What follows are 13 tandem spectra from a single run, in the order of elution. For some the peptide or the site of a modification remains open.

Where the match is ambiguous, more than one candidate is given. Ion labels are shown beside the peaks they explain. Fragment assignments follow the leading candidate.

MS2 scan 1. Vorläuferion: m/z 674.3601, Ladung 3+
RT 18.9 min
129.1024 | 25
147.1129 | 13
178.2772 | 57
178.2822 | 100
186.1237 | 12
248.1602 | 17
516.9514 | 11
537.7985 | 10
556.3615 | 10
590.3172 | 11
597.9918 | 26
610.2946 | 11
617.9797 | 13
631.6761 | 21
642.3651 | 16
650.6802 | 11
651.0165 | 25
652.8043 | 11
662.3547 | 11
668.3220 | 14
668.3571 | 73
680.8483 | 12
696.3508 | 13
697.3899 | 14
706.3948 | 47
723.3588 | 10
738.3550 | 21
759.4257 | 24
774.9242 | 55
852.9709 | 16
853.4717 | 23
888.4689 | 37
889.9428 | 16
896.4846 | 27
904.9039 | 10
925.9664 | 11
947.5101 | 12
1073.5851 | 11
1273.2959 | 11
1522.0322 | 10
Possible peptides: unassigned

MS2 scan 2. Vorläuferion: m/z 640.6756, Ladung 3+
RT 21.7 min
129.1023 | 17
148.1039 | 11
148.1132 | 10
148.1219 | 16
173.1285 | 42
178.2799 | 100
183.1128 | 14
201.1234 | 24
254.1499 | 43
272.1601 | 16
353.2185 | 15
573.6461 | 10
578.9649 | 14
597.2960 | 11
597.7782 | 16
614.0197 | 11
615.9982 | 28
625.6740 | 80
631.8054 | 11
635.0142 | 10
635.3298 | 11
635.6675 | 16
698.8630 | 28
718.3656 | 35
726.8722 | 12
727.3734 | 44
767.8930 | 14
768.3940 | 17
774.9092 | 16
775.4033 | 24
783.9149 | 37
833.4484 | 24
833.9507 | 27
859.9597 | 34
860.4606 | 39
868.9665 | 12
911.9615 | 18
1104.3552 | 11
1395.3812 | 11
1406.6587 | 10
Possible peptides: unassigned

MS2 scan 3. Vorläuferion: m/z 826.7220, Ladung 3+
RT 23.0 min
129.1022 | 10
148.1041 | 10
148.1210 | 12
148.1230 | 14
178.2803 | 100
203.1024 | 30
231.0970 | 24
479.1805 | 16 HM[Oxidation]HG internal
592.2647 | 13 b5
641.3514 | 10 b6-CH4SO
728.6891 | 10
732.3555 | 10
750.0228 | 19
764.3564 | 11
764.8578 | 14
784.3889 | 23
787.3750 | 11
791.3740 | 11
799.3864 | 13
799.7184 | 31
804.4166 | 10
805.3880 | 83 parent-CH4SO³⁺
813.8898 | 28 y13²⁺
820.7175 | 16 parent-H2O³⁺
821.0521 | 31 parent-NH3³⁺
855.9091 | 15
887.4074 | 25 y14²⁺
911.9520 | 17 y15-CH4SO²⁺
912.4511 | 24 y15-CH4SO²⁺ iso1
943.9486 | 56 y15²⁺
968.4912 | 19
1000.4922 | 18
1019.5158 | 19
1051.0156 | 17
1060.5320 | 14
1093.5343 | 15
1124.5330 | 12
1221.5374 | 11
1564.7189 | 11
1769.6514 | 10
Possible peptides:
  LHM[Oxidation]HGIFANDQEM[Oxidation]EEFLTKR - 0.30
  MEAHGIHQYEISNFAKAGMESK - 0.05
  none of these - 0.65
More than one peptide fits the precursor and some of the fragments.

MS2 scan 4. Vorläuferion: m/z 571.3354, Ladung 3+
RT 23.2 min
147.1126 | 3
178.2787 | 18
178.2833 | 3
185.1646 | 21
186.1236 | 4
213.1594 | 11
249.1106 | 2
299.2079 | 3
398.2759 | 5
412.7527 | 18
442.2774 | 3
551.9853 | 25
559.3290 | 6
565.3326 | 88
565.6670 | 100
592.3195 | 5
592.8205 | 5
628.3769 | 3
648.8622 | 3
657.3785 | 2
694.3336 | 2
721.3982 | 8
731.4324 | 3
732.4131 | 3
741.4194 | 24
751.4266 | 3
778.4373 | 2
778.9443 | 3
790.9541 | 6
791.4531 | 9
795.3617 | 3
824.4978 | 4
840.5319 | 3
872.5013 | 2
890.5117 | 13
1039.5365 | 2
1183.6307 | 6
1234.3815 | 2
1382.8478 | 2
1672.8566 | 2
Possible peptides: unidentified

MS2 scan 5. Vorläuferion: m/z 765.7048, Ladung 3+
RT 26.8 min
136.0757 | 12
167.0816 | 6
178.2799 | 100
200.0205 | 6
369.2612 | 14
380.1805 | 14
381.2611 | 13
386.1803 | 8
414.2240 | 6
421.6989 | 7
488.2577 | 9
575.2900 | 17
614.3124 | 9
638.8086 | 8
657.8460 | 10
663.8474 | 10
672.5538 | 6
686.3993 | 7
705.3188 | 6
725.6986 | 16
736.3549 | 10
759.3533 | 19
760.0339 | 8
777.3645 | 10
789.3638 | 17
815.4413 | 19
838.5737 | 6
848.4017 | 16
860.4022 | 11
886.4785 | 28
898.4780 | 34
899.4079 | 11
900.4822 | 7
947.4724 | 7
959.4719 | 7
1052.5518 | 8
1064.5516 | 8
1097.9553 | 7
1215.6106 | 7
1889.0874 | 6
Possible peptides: none found

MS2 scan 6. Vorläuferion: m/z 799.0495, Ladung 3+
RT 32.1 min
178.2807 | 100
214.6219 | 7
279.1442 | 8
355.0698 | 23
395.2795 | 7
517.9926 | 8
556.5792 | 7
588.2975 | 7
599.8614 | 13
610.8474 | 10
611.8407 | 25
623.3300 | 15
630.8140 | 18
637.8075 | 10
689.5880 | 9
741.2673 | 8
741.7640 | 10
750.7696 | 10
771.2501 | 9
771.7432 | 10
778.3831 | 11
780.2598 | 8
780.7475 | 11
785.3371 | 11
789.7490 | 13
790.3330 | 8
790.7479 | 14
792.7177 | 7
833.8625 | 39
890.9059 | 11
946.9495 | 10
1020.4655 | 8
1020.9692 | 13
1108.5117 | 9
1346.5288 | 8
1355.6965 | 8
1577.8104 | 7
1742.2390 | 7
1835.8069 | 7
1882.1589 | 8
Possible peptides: no peptide assigned

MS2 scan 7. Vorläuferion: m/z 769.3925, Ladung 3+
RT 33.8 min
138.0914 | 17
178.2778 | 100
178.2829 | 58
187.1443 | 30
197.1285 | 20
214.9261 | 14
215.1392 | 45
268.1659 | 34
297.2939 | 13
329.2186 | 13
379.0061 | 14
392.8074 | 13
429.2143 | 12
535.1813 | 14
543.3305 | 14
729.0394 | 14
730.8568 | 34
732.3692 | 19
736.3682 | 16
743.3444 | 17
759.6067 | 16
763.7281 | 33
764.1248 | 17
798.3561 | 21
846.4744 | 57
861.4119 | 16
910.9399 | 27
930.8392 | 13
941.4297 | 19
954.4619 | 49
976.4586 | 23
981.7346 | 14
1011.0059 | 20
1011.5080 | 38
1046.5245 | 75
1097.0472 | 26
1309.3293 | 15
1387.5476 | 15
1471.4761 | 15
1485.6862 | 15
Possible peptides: no peptide assigned

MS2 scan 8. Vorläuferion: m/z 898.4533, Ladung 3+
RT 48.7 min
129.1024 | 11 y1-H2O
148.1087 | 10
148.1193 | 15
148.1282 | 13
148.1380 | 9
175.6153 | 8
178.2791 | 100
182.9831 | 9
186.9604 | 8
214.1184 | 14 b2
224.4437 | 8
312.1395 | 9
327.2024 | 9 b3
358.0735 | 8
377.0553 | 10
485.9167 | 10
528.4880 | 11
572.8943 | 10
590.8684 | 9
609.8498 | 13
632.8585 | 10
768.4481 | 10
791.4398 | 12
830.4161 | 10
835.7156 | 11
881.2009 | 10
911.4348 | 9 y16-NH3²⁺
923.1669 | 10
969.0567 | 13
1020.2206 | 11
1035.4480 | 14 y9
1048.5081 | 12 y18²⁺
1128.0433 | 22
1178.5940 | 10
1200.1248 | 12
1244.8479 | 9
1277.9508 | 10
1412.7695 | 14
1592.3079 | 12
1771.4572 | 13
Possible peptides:
  VNLLSAKEEIAYAQKIEEGDEESK - 0.60
  none of these - 0.40

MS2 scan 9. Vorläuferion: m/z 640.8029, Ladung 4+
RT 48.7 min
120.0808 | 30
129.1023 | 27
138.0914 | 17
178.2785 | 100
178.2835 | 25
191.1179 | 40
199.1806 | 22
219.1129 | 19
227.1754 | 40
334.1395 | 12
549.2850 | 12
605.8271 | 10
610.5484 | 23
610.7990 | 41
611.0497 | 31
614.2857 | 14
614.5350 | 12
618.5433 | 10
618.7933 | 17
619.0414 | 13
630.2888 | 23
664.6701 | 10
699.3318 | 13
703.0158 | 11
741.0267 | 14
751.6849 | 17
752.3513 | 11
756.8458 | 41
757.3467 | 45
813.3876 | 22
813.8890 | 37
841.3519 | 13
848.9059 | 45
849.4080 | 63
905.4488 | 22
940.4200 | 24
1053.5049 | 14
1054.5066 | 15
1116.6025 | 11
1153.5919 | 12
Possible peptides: not identified

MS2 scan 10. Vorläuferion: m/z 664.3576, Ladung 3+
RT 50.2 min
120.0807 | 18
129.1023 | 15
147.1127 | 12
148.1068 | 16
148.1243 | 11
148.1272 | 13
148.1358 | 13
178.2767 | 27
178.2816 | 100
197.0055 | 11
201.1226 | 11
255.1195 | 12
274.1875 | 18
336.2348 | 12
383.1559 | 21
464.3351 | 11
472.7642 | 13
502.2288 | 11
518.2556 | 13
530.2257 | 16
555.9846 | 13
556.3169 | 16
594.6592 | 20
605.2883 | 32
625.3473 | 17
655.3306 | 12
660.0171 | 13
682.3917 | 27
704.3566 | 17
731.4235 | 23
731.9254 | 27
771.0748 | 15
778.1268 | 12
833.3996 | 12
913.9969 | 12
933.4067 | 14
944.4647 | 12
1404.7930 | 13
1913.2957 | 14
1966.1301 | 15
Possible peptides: unassigned

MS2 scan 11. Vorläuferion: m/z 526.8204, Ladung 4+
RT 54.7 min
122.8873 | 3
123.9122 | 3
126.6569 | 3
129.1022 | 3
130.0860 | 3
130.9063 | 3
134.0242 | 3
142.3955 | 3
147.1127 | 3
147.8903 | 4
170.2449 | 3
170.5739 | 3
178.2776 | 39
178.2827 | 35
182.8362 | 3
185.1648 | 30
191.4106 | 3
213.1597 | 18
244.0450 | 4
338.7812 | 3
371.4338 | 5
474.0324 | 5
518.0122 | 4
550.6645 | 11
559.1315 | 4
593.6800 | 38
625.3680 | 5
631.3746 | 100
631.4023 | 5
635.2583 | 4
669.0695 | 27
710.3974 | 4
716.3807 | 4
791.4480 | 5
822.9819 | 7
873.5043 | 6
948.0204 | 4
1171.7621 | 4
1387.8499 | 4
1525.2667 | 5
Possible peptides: no confident match

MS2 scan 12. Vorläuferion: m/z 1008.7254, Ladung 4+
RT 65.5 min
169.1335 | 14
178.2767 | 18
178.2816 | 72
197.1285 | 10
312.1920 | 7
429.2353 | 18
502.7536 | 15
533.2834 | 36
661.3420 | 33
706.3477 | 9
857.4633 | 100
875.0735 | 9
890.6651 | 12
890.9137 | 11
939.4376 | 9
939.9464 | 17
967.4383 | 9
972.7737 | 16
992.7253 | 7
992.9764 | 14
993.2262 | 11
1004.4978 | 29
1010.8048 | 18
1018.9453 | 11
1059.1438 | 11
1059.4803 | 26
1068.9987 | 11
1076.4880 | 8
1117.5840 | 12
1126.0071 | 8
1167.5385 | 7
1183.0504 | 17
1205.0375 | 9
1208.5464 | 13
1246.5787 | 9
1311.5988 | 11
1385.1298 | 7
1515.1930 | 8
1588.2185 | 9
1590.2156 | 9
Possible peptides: unidentified

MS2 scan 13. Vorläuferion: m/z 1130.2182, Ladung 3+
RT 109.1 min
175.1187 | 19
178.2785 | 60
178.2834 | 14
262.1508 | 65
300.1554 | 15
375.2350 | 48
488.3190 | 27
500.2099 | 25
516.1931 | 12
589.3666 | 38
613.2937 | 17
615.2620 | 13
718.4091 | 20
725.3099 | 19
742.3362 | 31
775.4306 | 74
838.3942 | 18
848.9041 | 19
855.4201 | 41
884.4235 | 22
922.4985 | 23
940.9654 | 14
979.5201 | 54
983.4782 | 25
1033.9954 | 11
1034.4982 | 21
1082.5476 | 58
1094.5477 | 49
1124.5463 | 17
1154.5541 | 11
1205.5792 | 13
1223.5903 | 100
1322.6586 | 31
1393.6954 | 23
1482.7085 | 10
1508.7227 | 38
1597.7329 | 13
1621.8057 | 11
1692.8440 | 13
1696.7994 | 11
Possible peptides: unidentified

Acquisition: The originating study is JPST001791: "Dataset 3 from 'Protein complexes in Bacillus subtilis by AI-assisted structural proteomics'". The origin of the sample is Bacillus subtilis subsp. subtilis str. 168. In-cell crosslinking mass spectrometry with the cleavable crosslinker DSSO was used to map protein-protein interactions in Bacillus subtilis. For this dataset the soluble proteome of crosslinked cells was separated by protein size exclusion chromatography into pools, each digested, with crosslinked peptides enriched and fractionated by cation exchange and peptide size exclusion chromatography before LC-MS; results were used to validate AlphaFold-Multimer models. Experimental condition: strain: 168; material: cells, soluble proteome; treatment: in-cell crosslinking with DSSO; extract: crosslinked peptides enriched by cation exchange and size exclusion chromatography. The sample was digested using trypsin. Tandem mass spectra were obtained on Orbitrap Fusion Lumos.